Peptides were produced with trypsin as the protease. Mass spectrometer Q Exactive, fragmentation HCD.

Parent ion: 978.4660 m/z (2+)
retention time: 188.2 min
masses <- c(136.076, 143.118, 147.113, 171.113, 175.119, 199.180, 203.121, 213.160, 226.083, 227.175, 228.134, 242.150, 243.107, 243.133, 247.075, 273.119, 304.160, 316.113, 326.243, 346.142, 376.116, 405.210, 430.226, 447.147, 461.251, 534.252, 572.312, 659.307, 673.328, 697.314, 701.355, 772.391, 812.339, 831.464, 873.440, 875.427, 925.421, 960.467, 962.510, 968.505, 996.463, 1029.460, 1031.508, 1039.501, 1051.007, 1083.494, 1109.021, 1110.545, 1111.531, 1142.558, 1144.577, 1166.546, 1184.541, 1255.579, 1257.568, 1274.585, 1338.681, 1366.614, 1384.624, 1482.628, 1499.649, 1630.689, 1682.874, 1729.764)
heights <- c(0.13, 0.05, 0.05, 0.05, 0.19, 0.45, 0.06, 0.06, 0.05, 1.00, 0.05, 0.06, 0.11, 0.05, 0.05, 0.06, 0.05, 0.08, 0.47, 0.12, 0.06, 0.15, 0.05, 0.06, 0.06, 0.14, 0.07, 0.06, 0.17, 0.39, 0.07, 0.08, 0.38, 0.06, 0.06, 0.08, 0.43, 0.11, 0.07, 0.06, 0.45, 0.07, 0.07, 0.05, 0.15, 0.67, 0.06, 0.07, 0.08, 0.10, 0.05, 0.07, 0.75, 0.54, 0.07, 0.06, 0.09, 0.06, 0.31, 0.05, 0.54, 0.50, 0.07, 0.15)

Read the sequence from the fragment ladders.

From precursor m/z 978.4660 and charge 2+, the neutral mass comes to 1954.917 Da.

y ladder from the C-terminus, baseline water + proton = 19.018:
y1 175.119: +156.101 = R
y2 304.160: +129.041 = E
y3 405.210: +101.050 = T
y4 534.252: +129.042 = E
y5 697.314: +163.062 = Y
y6 812.339: +115.025 = D
y7 925.421: +113.082 = L/I
y8 996.463: +71.042 = A
y9 1083.494: +87.031 = S
y10 1184.541: +101.047 = T
y11 1255.579: +71.038 = A
y12 1384.624: +129.045 = E
y13 1499.649: +115.025 = D
y14 1630.689: +131.040 = M
y15 1729.764: +99.075 = V
From the final y ion to the full peptide (MH+): 226.16 = maybe L/I + L/I

The b ions, taken from the N-terminus, build up from a proton (1.007):
b2 227.175: +226.168 = maybe L/I + L/I
b3 326.243: +99.068 = V
b5 572.312: +246.069 = a gap that may be D + M (this step gives no order)
b6 701.355: +129.043 = E
b7 772.391: +71.036 = A
b8 873.440: +101.049 = T
b9 960.467: +87.027 = S
b10 1031.508: +71.041 = A

What the steps support is [gap 226.168]VMDEATSALDYETER; they leave the rest open. L = Leu or Ile.

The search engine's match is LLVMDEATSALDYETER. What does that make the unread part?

226.168: LL, 226.168 by calculation
Total: 1954.919 Da calculated, 1954.917 Da from the precursor.

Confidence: 0.99
What each peak is: {"227.175": "b2", "1184.541": "y10", "1083.494": "y9", "1255.579": "y11", "1499.649": "y13", "1630.689": "y14", "326.243": "b3", "996.463": "y8", "199.180": "a2", "925.421": "y7", "697.314": "y5", "812.339": "y6", "1384.624": "y12", "175.119": "y1", "1729.764": "y15", "405.210": "y3", "534.252": "y4", "136.076": "imm. Y", "346.142": "int(VMD)", "960.467": "b9", "772.391": "b7", "316.113": "int(DEA)", "572.312": "b5", "701.355": "b6", "1031.508": "b10", "213.160": "int(LV)", "1366.614": "y12-H2O", "376.116": "int(MDE)", "873.440": "b8", "247.075": "int(MD)", "304.160": "y2", "1482.628": "y13-NH3"}